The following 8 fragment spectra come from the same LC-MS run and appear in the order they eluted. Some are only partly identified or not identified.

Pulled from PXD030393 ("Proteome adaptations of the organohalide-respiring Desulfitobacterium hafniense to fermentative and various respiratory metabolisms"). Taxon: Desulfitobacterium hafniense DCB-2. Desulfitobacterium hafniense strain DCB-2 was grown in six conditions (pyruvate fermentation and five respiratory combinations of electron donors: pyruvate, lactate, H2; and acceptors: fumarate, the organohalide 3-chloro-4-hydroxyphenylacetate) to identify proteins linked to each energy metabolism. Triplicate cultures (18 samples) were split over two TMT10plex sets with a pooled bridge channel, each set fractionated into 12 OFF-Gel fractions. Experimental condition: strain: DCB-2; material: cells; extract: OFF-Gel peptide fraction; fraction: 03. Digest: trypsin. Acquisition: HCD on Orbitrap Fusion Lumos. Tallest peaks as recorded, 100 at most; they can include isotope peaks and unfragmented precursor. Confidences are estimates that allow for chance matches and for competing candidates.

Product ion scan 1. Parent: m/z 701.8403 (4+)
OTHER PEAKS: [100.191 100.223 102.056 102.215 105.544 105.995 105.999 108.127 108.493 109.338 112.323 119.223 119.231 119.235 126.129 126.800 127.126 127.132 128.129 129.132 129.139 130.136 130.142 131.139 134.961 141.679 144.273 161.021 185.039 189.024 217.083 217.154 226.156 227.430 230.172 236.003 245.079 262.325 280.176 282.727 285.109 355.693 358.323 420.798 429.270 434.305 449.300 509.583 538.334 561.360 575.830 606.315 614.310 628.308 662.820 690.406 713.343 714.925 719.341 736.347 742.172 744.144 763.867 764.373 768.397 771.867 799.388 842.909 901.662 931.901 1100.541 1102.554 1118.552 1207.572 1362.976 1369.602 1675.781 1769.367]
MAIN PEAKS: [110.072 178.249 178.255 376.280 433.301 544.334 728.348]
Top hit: (+229.16)-AQH(+15.99)QASSYHSEAAAGEEDEQGK(+229.16)
Match probability: 0.70
Runners-up: something unlisted (confidence 0.30)
What each peak is: 433.301: y2; 110.072: immonium H; 544.334: y3-NH3; 376.280: y1; 771.867: b12++; 102.056: immonium E; 434.305: y2 isotope; 736.347: b11++; 230.172: intact tag; 128.129: tag reporter; 628.308: b9++; 561.360: y3; 690.406: y4; 130.142: tag reporter; 127.132: tag reporter; 842.909: b14++; 1118.552: b8; 429.270: b2; 1100.541: b8-H2O; 131.139: tag reporter; 127.126: tag reporter; 662.820: b10-H2O++; 355.693: b4++; 130.136: tag reporter; 217.154: y2++; 126.129: tag reporter; 129.132: tag reporter; 129.139: tag reporter

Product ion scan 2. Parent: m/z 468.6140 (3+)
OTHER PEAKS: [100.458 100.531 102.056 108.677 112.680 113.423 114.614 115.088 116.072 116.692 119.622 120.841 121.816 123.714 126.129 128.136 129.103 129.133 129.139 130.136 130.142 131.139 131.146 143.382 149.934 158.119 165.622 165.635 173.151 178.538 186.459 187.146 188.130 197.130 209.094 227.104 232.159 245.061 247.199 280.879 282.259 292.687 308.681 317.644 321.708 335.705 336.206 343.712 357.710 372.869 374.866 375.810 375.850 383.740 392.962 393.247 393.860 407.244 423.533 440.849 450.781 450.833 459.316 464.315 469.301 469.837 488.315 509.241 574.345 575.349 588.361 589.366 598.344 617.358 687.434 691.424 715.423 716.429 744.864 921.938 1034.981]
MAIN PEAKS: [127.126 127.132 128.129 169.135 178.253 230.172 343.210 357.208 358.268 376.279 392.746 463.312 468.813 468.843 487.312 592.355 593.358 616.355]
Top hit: K(+229.16)EEPVESK(+229.16)
Match probability: 0.80
Runners-up: (+229.16)-KEEPVESK(+229.16) (confidence 0.10)
Positional isomers that this scan does not fully resolve.
Protein: Sec-independent protein translocase protein TatA (tatA, B8G0N0)
What each peak is (best match): 592.355: y3; 463.312: y2; 616.355: b3; 127.132: tag reporter; 230.172: intact tag; 376.279: y1; 169.135: int. PV-CO; 128.129: tag reporter; 487.312: b2; 593.358: y3 isotope; 357.208: b4++; 358.268: y1-H2O; 127.126: tag reporter; 691.424: y4; 464.315: y2 isotope; 617.358: b3 isotope; 588.361: a3; 357.710: b4++ isotope; 574.345: y3-H2O; 130.142: tag reporter; 129.139: tag reporter; 131.139: tag reporter; 126.129: tag reporter; 128.136: tag reporter; 197.130: int. PV; 129.133: tag reporter; 102.056: immonium E; 130.136: tag reporter; 131.146: tag reporter; 209.094: int. EP-H2O; 598.344: b3-H2O; 227.104: int. EP; 575.349: y3-H2O isotope; 488.315: b2 isotope; 589.366: a3 isotope; 459.316: a2; 308.681: b3++; 232.159: y2++

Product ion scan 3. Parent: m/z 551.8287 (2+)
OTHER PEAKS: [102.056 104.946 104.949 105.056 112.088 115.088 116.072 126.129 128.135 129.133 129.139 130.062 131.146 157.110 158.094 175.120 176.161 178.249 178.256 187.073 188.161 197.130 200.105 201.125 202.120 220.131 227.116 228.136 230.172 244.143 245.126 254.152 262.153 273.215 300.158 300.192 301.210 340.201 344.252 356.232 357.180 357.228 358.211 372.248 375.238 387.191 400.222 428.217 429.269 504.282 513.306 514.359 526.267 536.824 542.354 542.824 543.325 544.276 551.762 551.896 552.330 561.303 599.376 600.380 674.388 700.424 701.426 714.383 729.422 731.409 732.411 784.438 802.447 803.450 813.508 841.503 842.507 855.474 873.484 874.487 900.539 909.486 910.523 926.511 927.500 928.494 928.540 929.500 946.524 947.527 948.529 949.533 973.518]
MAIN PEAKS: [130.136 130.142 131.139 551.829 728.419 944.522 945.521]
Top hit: (+229.16)-AAGLGELSR
Match probability: 0.99
Precursor error: +7.6 ppm
Bonds covered: 8 of 8
What each peak is: 551.829: p++; 728.419: b6; 131.139: tag reporter; 130.136: tag reporter; 130.142: tag reporter; 552.330: p++ isotope; 230.172: intact tag; 175.120: y1; 599.376: b5; 129.139: tag reporter; 802.447: y8; 129.133: tag reporter; 128.135: tag reporter; 301.210: b1; 429.269: b3; 700.424: a6; 375.238: y3; 245.126: y2-NH3; 542.354: b4; 841.503: b7; 273.215: a1; 542.824: p-H2O++; 731.409: y7; 158.094: y1-NH3; 372.248: b2; 131.146: tag reporter; 126.129: tag reporter; 729.422: b6 isotope; 514.359: a4; 358.211: y3-NH3; 187.073: int. GE; 262.153: y2; 561.303: y5; 344.252: a2; 300.158: int. LGE; 112.088: immonium R-NH3; 102.056: immonium E; 803.450: y8 isotope; 928.540: b8; 813.508: a7; 674.388: y6; 357.228: y3-H2O; 900.539: a8; 600.380: b5 isotope; 357.180: int. GLGE; 543.325: p-H2O++ isotope; 201.125: int. LS; 842.507: b7 isotope; 544.276: y5-NH3; 732.411: y7 isotope; 701.426: a6 isotope; 910.523: b8-H2O; 228.136: int. GLG; 244.143: y2-H2O; 714.383: y7-NH3; 504.282: y4; 387.191: int. GELS; 157.110: y1-H2O; 784.438: y8-H2O

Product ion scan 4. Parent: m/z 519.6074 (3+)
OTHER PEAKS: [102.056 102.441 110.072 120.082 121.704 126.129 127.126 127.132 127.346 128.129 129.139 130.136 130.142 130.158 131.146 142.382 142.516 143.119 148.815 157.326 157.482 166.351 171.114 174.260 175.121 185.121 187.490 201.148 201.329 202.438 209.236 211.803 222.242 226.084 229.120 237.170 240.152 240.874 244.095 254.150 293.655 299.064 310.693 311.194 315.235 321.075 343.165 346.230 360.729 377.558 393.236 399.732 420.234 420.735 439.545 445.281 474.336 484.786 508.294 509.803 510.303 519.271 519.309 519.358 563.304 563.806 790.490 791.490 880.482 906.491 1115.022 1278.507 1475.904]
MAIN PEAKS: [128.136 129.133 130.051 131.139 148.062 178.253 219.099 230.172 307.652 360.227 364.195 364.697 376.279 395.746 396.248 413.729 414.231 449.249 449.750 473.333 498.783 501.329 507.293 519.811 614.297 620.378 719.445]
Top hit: (+229.16)-C(+57.02)AH(+15.99)LVAVENVAE
Match probability: 0.75
Runners-up: something unlisted (confidence 0.25)
What each peak is: 449.249: b6++; 148.062: y1; 413.729: b5++; 364.195: b4++; 307.652: b3++; 219.099: y2; 449.750: b6++ isotope; 414.231: b5++ isotope; 230.172: intact tag; 130.051: y1-H2O; 364.697: b4++ isotope; 129.133: tag reporter; 498.783: b7++; 131.139: tag reporter; 128.136: tag reporter; 614.297: b3; 127.132: tag reporter; 563.304: b8++; 130.136: tag reporter; 129.139: tag reporter; 102.056: immonium E; 127.126: tag reporter; 130.142: tag reporter; 126.129: tag reporter; 110.072: immonium H; 131.146: tag reporter; 563.806: b8++ isotope; 343.165: int. VEN; 128.129: tag reporter

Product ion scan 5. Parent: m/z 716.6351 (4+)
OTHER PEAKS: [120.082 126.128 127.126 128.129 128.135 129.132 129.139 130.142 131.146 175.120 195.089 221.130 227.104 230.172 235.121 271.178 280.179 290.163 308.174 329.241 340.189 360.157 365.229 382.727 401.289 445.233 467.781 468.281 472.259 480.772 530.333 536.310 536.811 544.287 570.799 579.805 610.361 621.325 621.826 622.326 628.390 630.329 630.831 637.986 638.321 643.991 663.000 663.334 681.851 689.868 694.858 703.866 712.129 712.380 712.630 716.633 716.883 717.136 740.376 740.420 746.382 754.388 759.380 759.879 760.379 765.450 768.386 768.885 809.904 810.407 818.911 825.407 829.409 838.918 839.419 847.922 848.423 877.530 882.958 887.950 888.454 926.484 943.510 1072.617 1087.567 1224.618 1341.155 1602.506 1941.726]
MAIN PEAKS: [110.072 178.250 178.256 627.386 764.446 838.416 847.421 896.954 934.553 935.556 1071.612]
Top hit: not identified

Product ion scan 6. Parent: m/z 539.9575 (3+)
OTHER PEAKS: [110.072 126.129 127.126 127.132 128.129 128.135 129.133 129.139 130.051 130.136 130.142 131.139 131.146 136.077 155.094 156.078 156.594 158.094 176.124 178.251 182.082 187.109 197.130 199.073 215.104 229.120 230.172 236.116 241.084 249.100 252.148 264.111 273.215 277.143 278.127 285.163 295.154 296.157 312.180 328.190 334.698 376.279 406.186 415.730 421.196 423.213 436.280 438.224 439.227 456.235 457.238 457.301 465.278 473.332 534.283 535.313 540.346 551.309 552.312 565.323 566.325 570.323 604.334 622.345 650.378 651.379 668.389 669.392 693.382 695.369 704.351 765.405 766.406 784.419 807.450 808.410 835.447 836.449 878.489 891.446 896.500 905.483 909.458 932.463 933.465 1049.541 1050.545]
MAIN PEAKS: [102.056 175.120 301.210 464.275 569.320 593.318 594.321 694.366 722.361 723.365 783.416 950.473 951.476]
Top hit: unidentified

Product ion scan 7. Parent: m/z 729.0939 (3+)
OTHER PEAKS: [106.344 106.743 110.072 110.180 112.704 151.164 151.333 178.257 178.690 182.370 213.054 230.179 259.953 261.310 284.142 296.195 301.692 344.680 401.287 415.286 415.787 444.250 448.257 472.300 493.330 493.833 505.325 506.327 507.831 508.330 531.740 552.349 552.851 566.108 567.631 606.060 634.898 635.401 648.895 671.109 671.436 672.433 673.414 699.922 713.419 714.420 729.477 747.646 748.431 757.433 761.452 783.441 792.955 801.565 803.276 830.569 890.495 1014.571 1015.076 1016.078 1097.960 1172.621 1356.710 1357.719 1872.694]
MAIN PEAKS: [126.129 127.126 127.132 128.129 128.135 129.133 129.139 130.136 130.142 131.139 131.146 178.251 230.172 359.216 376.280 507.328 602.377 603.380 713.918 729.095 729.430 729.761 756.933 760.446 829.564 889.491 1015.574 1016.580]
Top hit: (+229.16)-Q(+0.98)LK(+229.16)PSPWESAPEK(+229.16)
Match probability: 0.99
Precursor error: +9.1 ppm
Bonds covered: 10 of 12
Protein: 4-hydroxy-3-methylbut-2-enyl diphosphate reductase (ispH, B8G2Q3)
What each peak is: 602.377: y3; 230.172: intact tag; 129.139: tag reporter; 729.761: p+++ 2nd isotope; 131.139: tag reporter; 129.133: tag reporter; 131.146: tag reporter; 130.136: tag reporter; 127.132: tag reporter; 130.142: tag reporter; 126.129: tag reporter; 376.280: y1; 128.135: tag reporter; 128.129: tag reporter; 127.126: tag reporter; 603.380: y3 isotope; 729.430: p+++ isotope; 729.095: p+++; 889.491: y6; 507.328: b5++; 760.446: y5; 829.564: b3; 359.216: b1; 756.933: b9++; 415.286: b3++; 757.433: b9++ isotope; 673.414: y4; 415.787: b3++ isotope; 1356.710: y10; 890.495: y6 isotope; 472.300: b2; 761.452: y5 isotope; 301.692: y3++; 713.419: b8++; 830.569: b3 isotope; 507.831: b5++ isotope; 801.565: a3; 1357.719: y10 isotope; 648.895: b7++; 1172.621: y8; 783.441: b10-H2O++; 505.325: y2; 508.330: b5++ 2nd isotope; 284.142: int. PW

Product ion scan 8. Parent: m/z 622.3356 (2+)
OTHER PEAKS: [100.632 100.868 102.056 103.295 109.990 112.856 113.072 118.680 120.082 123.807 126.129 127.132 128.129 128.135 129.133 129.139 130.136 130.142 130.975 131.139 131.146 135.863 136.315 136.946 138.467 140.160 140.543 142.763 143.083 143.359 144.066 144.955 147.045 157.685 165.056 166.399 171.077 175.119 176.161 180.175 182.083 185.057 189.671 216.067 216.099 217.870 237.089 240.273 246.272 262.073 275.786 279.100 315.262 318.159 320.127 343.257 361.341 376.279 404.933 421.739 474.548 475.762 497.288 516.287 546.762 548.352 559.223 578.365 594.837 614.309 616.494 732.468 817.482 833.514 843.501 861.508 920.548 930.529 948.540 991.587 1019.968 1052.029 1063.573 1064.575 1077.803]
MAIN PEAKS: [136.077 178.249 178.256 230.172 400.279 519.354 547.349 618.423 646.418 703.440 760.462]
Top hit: (+229.16)-LGFVGGTSNY
Match probability: 0.99
Precursor error: +9.6 ppm
Bonds covered: 9 of 9
Protein: Urocanate reductase (Dhaf_3960, B8FSI5)
What each peak is: 547.349: b3; 646.418: b4; 136.077: immonium Y; 760.462: b6; 703.440: b5; 400.279: b2; 519.354: a3; 230.172: intact tag; 618.423: a4; 343.257: b1; 129.139: tag reporter; 128.135: tag reporter; 130.142: tag reporter; 131.139: tag reporter; 129.133: tag reporter; 833.514: a7; 279.100: y2-NH3; 182.083: y1; 948.540: b8; 548.352: b3 isotope; 131.146: tag reporter; 120.082: immonium F; 732.468: a6; 130.136: tag reporter; 861.508: b7; 843.501: b7-H2O; 315.262: a1; 128.129: tag reporter; 920.548: a8; 930.529: b8-H2O; 126.129: tag reporter; 216.099: int. GGT; 127.132: tag reporter